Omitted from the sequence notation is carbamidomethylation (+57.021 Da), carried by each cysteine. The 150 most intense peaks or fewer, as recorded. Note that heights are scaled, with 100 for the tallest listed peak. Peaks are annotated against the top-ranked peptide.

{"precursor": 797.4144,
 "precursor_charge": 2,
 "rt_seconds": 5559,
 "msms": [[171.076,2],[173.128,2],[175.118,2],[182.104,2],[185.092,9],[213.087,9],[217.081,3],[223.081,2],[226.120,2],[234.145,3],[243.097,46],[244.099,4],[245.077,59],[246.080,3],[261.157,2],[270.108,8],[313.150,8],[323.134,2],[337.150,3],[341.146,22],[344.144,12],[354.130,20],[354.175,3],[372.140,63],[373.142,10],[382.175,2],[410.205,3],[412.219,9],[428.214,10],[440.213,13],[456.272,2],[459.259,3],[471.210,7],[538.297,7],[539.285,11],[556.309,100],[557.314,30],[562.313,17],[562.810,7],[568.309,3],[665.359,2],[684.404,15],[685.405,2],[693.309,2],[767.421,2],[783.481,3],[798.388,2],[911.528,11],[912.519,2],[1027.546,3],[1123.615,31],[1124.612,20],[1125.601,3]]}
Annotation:
- y2+ +NK, 261.16
- y4+ +PT, 459.26
- y5+ +P, 556.31
- y6+ +K, 684.40
- y7+ +V, 783.48
- y9+ +GA, 911.53
- y9++, 456.27
- y11+ +PD, 1123.62
- y11++, 562.31
- b2+ +[Formyl]-VD, 243.10
- b3+ +E, 372.14
- b4+ +V, 471.21
- y5-H2O+, 538.30
- y5-NH3+, 539.29
- b3-H2O+, 354.13
- a3+, 344.14
- internal PD-CO, 185.09
- internal PD, 213.09
- internal DE-CO, 217.08
- internal DE, 245.08
- internal PDG, 270.11
- internal PTN, 313.15
- internal PDGA, 341.15
- internal PPTN, 410.21
- internal PDGAV, 440.21
- internal PDGAVK, 568.31
- b2+ 13C, 244.10
- internal DE 13C, 246.08
- b3+ 13C, 373.14
- y5+ 13C, 557.31
- y11++ 13C, 562.81
- y6+ 13C, 685.41
- y11+ 13C, 1124.61
Interpretation: [Formyl]-VDEVPDGAVKPPTNK, probability 85%; alternatively another sequence or form, probability 15%
Modifications: formylation on the N-terminus; Chemical formula: C69H112N18O25; Theoretical neutral mass: 1592.8046 Da; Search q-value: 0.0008; From protein: PC4 and SFRS1-interacting protein (Psip1, Q99JF8); Residues: 25-39; Precursor neutral mass: 1592.814 Da

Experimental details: Derived from Mus musculus. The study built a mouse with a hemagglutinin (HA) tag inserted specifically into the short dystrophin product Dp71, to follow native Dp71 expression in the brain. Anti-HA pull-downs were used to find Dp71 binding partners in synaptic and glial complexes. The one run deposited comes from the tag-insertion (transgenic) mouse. The sample was digested using trypsin. How were the spectra acquired? On Q Exactive, using HCD.